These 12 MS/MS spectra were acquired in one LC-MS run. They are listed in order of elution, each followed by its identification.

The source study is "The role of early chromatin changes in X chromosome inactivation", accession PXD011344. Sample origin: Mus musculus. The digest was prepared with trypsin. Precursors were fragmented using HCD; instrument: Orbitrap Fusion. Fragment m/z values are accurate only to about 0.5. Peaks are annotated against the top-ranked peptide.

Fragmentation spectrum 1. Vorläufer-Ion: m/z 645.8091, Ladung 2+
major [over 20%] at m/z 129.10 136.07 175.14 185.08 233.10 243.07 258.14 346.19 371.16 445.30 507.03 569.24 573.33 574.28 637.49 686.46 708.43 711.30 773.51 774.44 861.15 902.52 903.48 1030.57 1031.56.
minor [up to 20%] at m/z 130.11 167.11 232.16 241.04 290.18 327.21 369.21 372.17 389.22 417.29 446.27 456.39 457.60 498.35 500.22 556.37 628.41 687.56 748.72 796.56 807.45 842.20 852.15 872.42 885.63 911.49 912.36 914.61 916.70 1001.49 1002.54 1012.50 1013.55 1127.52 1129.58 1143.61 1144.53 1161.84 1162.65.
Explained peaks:
m/z 175.14: y1
m/z 232.16: y2
m/z 233.10: a2
m/z 243.07: b2-18
m/z 346.19: y3
m/z 371.16: b3-18
m/z 389.22: b3
m/z 445.30: y4
m/z 446.27: y4 M+1
m/z 500.22: b4-18
m/z 556.37: y5-17
m/z 573.33: y5
m/z 574.28: y5 M+1
m/z 686.46: y6
m/z 687.56: y6 M+1
m/z 773.51: y7
m/z 774.44: y7 M+1
m/z 902.52: y8
m/z 903.48: y8 M+1
m/z 1012.50: y9-18
m/z 1013.55: y9-17
m/z 1030.57: y9
m/z 1031.56: y9 M+1
m/z 1143.61: y10-18
Likeliest peptide: EMQESIQVNGR 99%
Modified residues: none | Theoretical neutral mass: 1289.6034 Da | Explained intensity: 54% | Bonds covered: 9 of 10 | Protein's organism: Mus musculus

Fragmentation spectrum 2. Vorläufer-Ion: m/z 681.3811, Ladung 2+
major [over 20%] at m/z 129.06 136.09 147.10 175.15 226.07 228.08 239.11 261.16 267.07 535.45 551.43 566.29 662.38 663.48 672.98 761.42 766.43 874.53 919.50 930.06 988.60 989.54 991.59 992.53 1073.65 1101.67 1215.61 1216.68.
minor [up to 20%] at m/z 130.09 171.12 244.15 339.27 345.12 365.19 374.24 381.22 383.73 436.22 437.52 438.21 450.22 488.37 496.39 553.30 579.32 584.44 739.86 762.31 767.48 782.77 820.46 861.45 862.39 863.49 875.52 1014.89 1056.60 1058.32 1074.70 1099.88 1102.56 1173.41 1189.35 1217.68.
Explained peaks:
m/z 129.06: y1-18
m/z 147.10: y1
m/z 226.07: b2-18
m/z 244.15: b2
m/z 261.16: y2
m/z 345.12: b3
m/z 374.24: y3
m/z 381.22: b7(2+)
m/z 488.37: y4
m/z 584.44: y5-17
m/z 662.38: b6
m/z 761.42: b7
m/z 762.31: b7 M+1
m/z 874.53: b8
m/z 875.52: b8 M+1
m/z 988.60: b9
m/z 989.54: b9 M+1
m/z 1101.67: b10
m/z 1102.56: b10 M+1
m/z 1215.61: b11
Likeliest peptide: SRTSMVVLNINK 99%
Modified residues: none | Theoretical neutral mass: 1360.7497 Da | Explained intensity: 40% | Bonds covered: 8 of 11 | Protein's organism: Mus musculus

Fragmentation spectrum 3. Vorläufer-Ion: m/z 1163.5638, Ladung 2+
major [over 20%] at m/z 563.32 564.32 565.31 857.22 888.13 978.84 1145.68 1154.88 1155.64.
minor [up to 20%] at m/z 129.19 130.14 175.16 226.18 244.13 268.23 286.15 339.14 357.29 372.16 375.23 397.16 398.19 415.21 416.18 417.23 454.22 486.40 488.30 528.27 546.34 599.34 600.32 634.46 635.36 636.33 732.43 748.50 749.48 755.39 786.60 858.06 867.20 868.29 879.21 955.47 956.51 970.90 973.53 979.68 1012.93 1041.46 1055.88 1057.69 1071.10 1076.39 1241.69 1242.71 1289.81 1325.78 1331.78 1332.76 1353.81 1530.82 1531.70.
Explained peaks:
m/z 175.16: y1
m/z 286.15: y2-17
m/z 417.23: y3
m/z 528.27: y4-18
m/z 546.34: y4
m/z 599.34: y10-18(2+)
m/z 732.43: y6
m/z 755.39: b7
m/z 786.60: y13(2+)
m/z 955.47: b9
m/z 973.53: y8
m/z 1154.88: p-18(2+)
m/z 1325.78: a12
Likeliest peptide: VAMHNSDLSRLEQLGEENQR 90%
Modified residues: none | Theoretical neutral mass: 2325.1132 Da | Explained intensity: 27% | Bonds covered: 7 of 19 | Protein's organism: Mus musculus

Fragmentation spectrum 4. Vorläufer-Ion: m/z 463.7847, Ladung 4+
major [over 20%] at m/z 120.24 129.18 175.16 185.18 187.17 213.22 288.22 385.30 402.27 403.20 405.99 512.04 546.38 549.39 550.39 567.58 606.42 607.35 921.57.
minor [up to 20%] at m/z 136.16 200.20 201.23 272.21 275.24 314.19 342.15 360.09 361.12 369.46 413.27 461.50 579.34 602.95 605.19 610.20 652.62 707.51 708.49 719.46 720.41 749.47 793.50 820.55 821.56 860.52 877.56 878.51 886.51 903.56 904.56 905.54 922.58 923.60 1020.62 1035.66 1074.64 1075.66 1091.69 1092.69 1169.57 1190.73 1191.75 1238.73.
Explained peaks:
m/z 120.24: immonium F
m/z 175.16: y1
m/z 185.18: a2
m/z 213.22: b2
m/z 275.24: y4(2+)
m/z 288.22: y2
m/z 314.19: b3
m/z 342.15: b6(2+)
m/z 385.30: y3-17
m/z 402.27: y3
m/z 403.20: y3 M+1
m/z 549.39: y4
m/z 550.39: y4 M+1
m/z 567.58: b11(2+)
m/z 606.42: y5
m/z 607.35: y5 M+1
m/z 652.62: b13(2+)
m/z 719.46: y6
m/z 720.41: y6 M+1
m/z 820.55: y15(2+)
m/z 877.56: b8
m/z 1169.57: y11
Likeliest peptide: IVTLKKPPGAQLGFNIR 99%
Modified residues: none | Theoretical neutral mass: 1851.1094 Da | Explained intensity: 61% | Bonds covered: 10 of 16 | Protein's organism: Mus musculus

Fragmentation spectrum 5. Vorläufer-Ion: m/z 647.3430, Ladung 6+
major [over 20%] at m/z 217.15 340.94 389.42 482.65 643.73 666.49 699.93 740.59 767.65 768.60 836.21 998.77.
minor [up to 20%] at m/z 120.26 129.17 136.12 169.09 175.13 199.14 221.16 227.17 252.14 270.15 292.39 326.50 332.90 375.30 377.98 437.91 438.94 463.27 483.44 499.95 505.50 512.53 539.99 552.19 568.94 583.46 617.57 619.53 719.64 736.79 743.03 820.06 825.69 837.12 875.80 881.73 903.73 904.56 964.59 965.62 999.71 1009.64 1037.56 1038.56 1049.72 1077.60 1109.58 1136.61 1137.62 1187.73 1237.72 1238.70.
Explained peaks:
m/z 120.26: immonium F
m/z 136.12: immonium Y
m/z 175.13: y1
m/z 292.39: b5(2+)
m/z 340.94: b6(2+)
m/z 389.42: b7(2+)
m/z 437.91: b8(2+)
m/z 505.50: y9(2+)
m/z 568.94: b10(2+)
m/z 583.46: b5
m/z 619.53: b11(2+)
m/z 666.49: y19(3+)
m/z 699.93: y20(3+)
m/z 743.03: y21(3+)
m/z 767.65: y15(2+)
m/z 825.69: y23(3+)
m/z 836.21: y16(2+)
m/z 881.73: y25(3+)
m/z 998.77: y19(2+)
m/z 1009.64: y9
m/z 1037.56: b9
m/z 1038.56: b9 M+1
m/z 1136.61: b10
m/z 1137.62: b10 M+1
Likeliest peptide: ISREPPPPYVTPATFETPEVHPGSAVLGNKPRPQGR 90%
Modified residues: none | Theoretical neutral mass: 3878.0228 Da | Explained intensity: 50% | Bonds covered: 15 of 35 | Protein's organism: Mus musculus

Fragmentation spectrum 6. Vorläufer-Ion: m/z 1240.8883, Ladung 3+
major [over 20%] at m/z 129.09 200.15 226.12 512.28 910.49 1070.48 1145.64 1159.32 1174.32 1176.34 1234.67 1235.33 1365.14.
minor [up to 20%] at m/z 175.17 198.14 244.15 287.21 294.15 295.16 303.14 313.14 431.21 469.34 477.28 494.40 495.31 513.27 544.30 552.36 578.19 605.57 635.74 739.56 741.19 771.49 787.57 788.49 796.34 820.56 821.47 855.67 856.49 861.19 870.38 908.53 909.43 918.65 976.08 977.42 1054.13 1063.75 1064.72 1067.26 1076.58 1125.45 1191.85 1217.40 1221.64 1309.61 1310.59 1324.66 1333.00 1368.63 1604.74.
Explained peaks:
m/z 129.09: y1-18
m/z 200.15: b2
m/z 287.21: b3
m/z 294.15: y2
m/z 431.21: y3
m/z 494.40: b5-18
m/z 512.28: b5
m/z 513.27: b5 M+1
m/z 544.30: y4
m/z 787.57: b14(2+) or b8-18
m/z 861.19: b15(2+) or b23(3+)
m/z 909.43: b16-18(2+)
m/z 918.65: b16(2+)
m/z 976.08: b17(2+)
m/z 1063.75: b10
m/z 1067.26: b19-18(2+)
m/z 1070.48: y27(3+)
m/z 1125.45: b20(2+)
m/z 1145.64: y29(3+)
m/z 1217.40: y31(3+)
m/z 1368.63: y11
Likeliest peptide: AKSPQPPVEEEDEHFDDTVVCLDTYNCDLHFK 90%
Modified residues: none | Theoretical neutral mass: 3719.6396 Da | Explained intensity: 42% | Bonds covered: 12 of 31 | Protein's organism: Mus musculus

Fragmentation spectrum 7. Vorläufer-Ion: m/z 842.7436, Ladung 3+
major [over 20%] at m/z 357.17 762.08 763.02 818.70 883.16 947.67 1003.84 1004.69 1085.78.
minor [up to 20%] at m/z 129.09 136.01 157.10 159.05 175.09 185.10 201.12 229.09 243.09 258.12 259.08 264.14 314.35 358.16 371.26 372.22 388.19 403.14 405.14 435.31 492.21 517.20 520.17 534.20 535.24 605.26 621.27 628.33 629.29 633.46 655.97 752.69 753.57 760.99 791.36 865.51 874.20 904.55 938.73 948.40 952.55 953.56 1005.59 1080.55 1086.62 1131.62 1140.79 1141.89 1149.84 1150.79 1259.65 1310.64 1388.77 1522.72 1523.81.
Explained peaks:
m/z 136.01: immonium Y
m/z 157.10: y1-18
m/z 175.09: y1
m/z 201.12: a2
m/z 229.09: b2
m/z 357.17: b3
m/z 358.16: b3 M+1
m/z 435.31: y3
m/z 492.21: a4
m/z 520.17: b4
m/z 655.97: y11(2+)
m/z 762.08: y13(2+)
m/z 791.36: y6-17
m/z 818.70: y14(2+)
m/z 865.51: y7
m/z 883.16: y15(2+)
m/z 947.67: y16(2+)
m/z 952.55: y8
m/z 953.56: y8 M+1
m/z 1003.84: y17(2+)
m/z 1080.55: y9
m/z 1085.78: y18(2+)
m/z 1149.84: y19(2+)
m/z 1310.64: y11
m/z 1522.72: y13
m/z 1523.81: y13 M+1
Likeliest peptide: VEQYLEELPDTEQSGMNKFLR 99%
Modified residues: none | Theoretical neutral mass: 2525.2108 Da | Explained intensity: 57% | Bonds covered: 13 of 20 | Protein's organism: Mus musculus

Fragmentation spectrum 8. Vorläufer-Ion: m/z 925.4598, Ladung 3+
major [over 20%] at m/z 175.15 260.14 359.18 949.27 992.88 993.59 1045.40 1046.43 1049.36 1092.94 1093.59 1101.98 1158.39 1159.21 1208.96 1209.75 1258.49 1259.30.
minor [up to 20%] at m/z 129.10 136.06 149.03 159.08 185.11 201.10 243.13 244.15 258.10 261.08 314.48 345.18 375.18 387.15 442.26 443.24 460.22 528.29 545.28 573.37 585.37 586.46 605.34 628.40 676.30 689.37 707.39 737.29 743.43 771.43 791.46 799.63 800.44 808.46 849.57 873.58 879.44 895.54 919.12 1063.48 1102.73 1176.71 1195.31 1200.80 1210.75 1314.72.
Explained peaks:
m/z 175.15: y1
m/z 243.13: b2-17
m/z 260.14: b2
m/z 359.18: b3
m/z 442.26: b4-18
m/z 460.22: b4
m/z 573.37: y4-18 or b5-18
m/z 791.46: b7
m/z 799.63: y13(2+)
m/z 849.57: y6
m/z 949.27: y16(2+)
m/z 992.88: y17(2+)
m/z 1049.36: y18(2+)
m/z 1092.94: y19(2+) or b20(2+)
m/z 1093.59: y8-17
m/z 1158.39: y20(2+)
m/z 1208.96: y21(2+)
m/z 1258.49: y22(2+)
Likeliest peptide: MQVTMSLSSLVGTSQNFNEEFLRR 90%
Modified residues: none | Theoretical neutral mass: 2773.3527 Da | Explained intensity: 46% | Bonds covered: 9 of 23 | Protein's organism: Mus musculus

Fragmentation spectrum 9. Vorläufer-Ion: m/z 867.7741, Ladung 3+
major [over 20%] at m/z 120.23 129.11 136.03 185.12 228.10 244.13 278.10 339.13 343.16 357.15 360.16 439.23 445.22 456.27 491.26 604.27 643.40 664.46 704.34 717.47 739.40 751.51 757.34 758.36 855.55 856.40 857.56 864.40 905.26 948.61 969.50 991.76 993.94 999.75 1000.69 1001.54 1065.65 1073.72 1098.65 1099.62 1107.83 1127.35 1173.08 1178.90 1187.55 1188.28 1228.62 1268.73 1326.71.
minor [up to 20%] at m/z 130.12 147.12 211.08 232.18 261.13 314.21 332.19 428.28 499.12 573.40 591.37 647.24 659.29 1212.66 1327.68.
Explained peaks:
m/z 120.23: immonium F
m/z 211.08: b2-17
m/z 228.10: b2
m/z 232.18: y2
m/z 343.16: b3
m/z 360.16: y3
m/z 428.28: a4
m/z 456.27: b4
m/z 491.26: y4
m/z 604.27: y5
m/z 717.47: y6
m/z 855.55: y15(2+)
m/z 864.40: y7
m/z 905.26: y16(2+)
m/z 948.61: y17(2+)
m/z 999.75: b18(2+)
m/z 1073.72: y19(2+)
m/z 1098.65: y9
m/z 1099.62: y9 M+1
m/z 1187.55: y21(2+)
m/z 1212.66: y10
m/z 1326.71: y11
m/z 1327.68: y11 M+1
Likeliest peptide: VQDLFCSVGLNVNNPHFLIMQGR 99%
Modified residues: none | Theoretical neutral mass: 2600.2992 Da | Explained intensity: 42% | Bonds covered: 15 of 22 | Protein's organism: Mus musculus

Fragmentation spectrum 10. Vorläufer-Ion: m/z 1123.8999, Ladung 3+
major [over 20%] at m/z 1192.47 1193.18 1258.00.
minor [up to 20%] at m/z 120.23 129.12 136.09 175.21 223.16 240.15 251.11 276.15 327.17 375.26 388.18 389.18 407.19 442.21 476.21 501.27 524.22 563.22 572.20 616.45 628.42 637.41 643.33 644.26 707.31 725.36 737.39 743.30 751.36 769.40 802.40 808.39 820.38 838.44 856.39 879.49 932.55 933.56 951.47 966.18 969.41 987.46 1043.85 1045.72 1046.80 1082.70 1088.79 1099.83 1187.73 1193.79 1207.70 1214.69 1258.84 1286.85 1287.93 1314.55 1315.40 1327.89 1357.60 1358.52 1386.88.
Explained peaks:
m/z 136.09: immonium Y
m/z 175.21: y1
m/z 223.16: a2
m/z 251.11: b2
m/z 375.26: y3
m/z 407.19: b4-18
m/z 616.45: y5
m/z 725.36: b8-18
m/z 743.30: b8
m/z 838.44: b9-18
m/z 856.39: b9
m/z 932.55: y8
m/z 987.46: b10
m/z 1043.85: y19(2+)
m/z 1045.72: y9
m/z 1046.80: y9 M+1
m/z 1187.73: y11
m/z 1192.47: y22(2+)
m/z 1258.00: y23(2+)
m/z 1286.85: y12
m/z 1287.93: y12 M+1
m/z 1314.55: y24(2+)
Likeliest peptide: SYSSSSGSLMPSLENLDLSQVAAISNDLKSIR 99%
Modified residues: none | Theoretical neutral mass: 3368.6770 Da | Explained intensity: 52% | Bonds covered: 12 of 31 | Protein's organism: Mus musculus

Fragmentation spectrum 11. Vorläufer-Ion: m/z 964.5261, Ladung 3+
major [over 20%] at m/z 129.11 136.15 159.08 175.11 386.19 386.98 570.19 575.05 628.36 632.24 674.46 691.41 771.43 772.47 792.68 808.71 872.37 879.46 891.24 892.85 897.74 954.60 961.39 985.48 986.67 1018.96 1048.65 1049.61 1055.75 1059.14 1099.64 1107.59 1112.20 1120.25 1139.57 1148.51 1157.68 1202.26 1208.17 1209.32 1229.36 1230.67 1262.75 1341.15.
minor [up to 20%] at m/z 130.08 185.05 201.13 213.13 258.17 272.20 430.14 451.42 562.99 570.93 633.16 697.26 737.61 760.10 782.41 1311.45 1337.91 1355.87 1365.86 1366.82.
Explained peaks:
m/z 129.11: a1
m/z 175.11: y1
m/z 258.17: a2
m/z 272.20: y2
m/z 386.19: y3-17 or y7(2+)
m/z 771.43: y7
m/z 772.47: y7 M+1
m/z 872.37: y8
m/z 897.74: b16(2+)
m/z 985.48: y9
m/z 986.67: y9 M+1
m/z 1139.57: b10
m/z 1365.86: b12
Likeliest peptide: RELELSLLQGLLGENQLLTPPSSMPR 90%
Modified residues: none | Theoretical neutral mass: 2890.5586 Da | Explained intensity: 27% | Bonds covered: 8 of 25 | Protein's organism: Mus musculus

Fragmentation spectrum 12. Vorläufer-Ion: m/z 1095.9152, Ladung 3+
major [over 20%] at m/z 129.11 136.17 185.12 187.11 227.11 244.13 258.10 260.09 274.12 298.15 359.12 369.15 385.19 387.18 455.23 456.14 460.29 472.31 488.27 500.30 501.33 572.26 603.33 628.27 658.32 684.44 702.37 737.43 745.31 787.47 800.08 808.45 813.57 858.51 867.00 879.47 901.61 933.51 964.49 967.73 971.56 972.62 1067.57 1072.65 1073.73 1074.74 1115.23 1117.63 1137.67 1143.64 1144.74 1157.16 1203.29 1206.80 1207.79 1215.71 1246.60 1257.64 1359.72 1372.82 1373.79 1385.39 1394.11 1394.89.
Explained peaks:
m/z 129.11: y1-18
m/z 260.09: y2
m/z 274.12: b3
m/z 369.15: b4-18
m/z 387.18: b4
m/z 488.27: y4
m/z 500.30: b5
m/z 658.32: y6
m/z 787.47: y7
m/z 858.51: y8
m/z 971.56: y9
m/z 972.62: y9 M+1
m/z 1072.65: y10
m/z 1137.67: b11
m/z 1143.64: y11
m/z 1257.64: y12
m/z 1372.82: y13
m/z 1373.79: y13 M+1
m/z 1394.11: y26(2+)
Likeliest peptide: SGELLPGDRLVSVNEFSLDNATLAEAVEVLK 99%
Modified residues: none | Theoretical neutral mass: 3284.7140 Da | Explained intensity: 35% | Bonds covered: 14 of 30 | Protein's organism: Mus musculus